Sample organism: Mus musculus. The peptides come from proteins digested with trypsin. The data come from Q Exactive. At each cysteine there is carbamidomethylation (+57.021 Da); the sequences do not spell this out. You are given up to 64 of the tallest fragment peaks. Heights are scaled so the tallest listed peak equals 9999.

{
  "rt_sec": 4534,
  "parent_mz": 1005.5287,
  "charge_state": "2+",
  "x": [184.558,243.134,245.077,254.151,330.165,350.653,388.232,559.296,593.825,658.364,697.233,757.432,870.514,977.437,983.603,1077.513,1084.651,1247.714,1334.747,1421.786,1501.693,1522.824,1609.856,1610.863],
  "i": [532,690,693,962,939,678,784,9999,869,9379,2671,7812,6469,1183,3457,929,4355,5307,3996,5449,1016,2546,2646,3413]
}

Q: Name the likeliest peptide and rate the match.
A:
* ASIESTSSYTLLVVGNVNR | secure, 99%

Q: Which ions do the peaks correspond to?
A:
y5: 559.296
y6: 658.364
y7: 757.432
y8: 870.514
y13: 1421.786
y11: 1247.714
y10: 1084.651
y12: 1334.747
y9: 983.603
y15+i: 1610.863
y15: 1609.856
y14: 1522.824
b3-H2O: 254.151
internal SIE: 330.165
y3: 388.232
internal IE: 243.134

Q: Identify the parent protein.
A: Titin (Ttn, A2ASS6), residues 23694 to 23712.

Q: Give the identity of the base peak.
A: The ion y5 gives the peak at m/z 559.296; it corresponds to the last 5 residues (GNVNR), charge 1+.